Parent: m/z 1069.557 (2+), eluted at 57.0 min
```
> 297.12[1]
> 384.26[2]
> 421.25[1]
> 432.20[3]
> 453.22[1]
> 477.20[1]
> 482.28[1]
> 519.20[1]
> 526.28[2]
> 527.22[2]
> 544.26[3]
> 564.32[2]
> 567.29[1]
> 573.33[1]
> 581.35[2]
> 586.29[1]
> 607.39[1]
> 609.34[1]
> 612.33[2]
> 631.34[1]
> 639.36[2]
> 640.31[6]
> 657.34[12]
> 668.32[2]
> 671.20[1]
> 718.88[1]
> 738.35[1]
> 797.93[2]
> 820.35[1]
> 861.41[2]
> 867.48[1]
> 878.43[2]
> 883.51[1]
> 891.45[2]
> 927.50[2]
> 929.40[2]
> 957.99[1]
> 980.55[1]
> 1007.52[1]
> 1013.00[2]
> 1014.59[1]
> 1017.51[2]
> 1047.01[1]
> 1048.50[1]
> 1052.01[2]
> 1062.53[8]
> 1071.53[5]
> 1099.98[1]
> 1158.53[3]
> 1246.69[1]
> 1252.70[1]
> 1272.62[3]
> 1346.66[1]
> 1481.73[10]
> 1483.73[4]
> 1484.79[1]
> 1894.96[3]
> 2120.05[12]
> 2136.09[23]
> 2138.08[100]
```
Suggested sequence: IMGGANLPLITQNFNTMFR - fairly confident
Share of listed intensity explained: 56%
Bond coverage: 7 of 18
From protein: Hypothetical lipoprotein (Fjoh_5006, A5F9W8)
Species: Flavobacterium johnsoniae
Peptide ends: one end was not made by the enzyme
Fragment ions: 453.22 -> y3, 668.32 -> y5, 1158.53 -> y9, 1481.73 -> y12, 797.93 -> y13++, 1013.00 -> y18++, 544.26 -> b6, 657.34 -> b7, 867.48 -> b9, 980.55 -> b10, 527.22 -> b6-NH3, 640.31 -> b7-NH3, 2138.08 -> parent

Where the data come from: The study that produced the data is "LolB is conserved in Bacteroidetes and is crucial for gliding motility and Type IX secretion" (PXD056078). The sample comes from Flavobacterium johnsoniae. The protein sample was treated with trypsin for digestion. MS instrument: timsTOF Pro.